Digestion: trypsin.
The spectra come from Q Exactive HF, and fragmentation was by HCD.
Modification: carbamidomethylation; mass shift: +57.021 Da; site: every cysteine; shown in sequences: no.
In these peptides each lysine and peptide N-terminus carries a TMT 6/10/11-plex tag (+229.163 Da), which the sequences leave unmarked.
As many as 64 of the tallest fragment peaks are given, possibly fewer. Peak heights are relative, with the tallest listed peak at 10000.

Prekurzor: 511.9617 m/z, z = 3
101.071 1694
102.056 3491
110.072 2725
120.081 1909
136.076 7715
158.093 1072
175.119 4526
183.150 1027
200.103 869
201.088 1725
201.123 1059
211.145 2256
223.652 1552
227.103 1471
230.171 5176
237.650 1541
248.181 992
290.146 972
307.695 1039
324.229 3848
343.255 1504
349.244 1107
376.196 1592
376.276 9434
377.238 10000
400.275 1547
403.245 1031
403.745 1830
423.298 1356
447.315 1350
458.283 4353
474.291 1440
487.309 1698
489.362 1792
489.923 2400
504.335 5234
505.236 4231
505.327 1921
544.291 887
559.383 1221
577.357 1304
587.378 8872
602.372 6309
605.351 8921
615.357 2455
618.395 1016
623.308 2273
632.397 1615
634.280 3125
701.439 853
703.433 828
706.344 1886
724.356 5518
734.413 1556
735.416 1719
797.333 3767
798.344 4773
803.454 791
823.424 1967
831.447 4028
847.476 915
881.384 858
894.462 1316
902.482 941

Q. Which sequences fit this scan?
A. LDFPEAQQK [firm, 99%]

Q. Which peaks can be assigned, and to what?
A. y1 +K 376.28; y2 +Q 504.34; y3 +Q 632.40; y4 +A 703.43; b1 +L 343.26; b2 +D 458.28; b3 +F 605.35; b5 +PE 831.45; b6 +A 902.48; y2-NH3 487.31; a3 577.36; a5 803.45; imm. Q 101.07; imm. E 102.06; imm. F 120.08; intact tag 230.17
Probable co-eluting peptide: FPLM[+15.9949]YEENSR, 3+, precursor 510.92. Ions: y1 175.12; y3 376.20; b2 474.29; y4 505.24; b3 587.38; y5 634.28; b4 734.41